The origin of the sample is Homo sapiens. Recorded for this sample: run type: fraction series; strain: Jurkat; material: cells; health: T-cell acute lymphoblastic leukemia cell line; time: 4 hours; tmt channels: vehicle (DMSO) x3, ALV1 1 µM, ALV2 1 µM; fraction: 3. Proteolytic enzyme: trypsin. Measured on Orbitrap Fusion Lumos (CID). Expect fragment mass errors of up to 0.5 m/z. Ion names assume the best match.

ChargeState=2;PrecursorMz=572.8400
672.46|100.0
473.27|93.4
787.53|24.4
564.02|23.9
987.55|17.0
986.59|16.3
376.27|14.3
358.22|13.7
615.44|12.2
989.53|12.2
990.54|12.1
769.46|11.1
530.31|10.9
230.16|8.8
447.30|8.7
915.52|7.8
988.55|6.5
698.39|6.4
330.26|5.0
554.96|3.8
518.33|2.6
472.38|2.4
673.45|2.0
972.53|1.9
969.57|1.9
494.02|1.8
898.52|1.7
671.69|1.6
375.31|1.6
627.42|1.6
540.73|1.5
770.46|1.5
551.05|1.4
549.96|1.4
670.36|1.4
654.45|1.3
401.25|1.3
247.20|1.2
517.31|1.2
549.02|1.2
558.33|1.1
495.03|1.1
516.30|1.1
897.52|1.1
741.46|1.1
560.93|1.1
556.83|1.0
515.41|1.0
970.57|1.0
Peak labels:
* 672.46 = y5
* 473.27 = b2
* 787.53 = y6
* 564.02 = precursor-H2O 2+
* 376.27 = y1
* 358.22 = b1
* 615.44 = y4
* 769.46 = b6
* 530.31 = b3
* 447.30 = y2
* 698.39 = b5
* 330.26 = a1
* 518.33 = y3
* 673.45 = y5 13C
Call: (tmt)-QDGPAAK(tmt) (99%)
Molecular formula: C44[13C]8H87N11[15N]2O15 | Calculated monoisotopic mass: 1143.6654 Da | Intensity explained: 73%